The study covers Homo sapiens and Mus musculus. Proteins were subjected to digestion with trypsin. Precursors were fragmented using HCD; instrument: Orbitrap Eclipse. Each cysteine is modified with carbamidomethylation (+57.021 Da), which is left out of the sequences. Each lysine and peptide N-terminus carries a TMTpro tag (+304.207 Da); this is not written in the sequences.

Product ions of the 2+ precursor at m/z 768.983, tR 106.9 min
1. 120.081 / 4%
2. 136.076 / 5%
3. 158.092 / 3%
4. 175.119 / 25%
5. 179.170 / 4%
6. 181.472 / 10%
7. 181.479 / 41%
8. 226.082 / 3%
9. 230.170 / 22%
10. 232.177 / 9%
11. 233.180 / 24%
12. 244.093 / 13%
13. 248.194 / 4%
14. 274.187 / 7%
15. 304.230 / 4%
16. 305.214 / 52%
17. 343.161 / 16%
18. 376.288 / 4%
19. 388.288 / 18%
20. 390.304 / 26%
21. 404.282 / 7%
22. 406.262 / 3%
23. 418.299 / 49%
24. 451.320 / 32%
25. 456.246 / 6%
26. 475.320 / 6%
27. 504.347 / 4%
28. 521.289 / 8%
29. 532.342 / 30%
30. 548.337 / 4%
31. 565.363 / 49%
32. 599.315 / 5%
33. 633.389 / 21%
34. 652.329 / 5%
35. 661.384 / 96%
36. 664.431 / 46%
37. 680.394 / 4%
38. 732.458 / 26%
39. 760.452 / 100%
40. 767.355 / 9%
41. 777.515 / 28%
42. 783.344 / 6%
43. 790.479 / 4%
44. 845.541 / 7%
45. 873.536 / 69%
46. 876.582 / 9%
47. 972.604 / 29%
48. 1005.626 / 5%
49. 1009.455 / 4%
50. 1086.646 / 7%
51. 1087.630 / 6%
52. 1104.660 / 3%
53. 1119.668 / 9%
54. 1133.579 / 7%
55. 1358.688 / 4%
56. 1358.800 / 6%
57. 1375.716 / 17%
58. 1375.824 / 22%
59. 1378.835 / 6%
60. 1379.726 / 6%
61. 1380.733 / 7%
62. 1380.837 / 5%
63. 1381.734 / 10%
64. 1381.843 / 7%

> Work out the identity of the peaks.
NE-H2O internal 226.08 | NE internal 244.09 | whole tag 305.21 | NEV internal 343.16 | a1 390.30 | b1 418.30 | y1 451.32 | NEVI internal 456.25 | a2 504.35 | b2 532.34 | y2-NH3 548.34 | y2 565.36 | a3 633.39 | b3 661.38 | y3 664.43 | a4 732.46 | b4 760.45 | y4 777.52 | a5 845.54 | b5 873.54 | y5 876.58 | b6 972.60 | y6 1005.63 | b7 1086.65 | y7 1119.67

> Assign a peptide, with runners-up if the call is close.
LNEVIVNK
Estimated probability: 99%
Runners-up: -

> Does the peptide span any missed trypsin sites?
It has none.

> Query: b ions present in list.
b1, b2, b3, b4, b5, b6 and b7.

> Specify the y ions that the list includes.
y1, y2, y3, y4, y5, y6 and y7.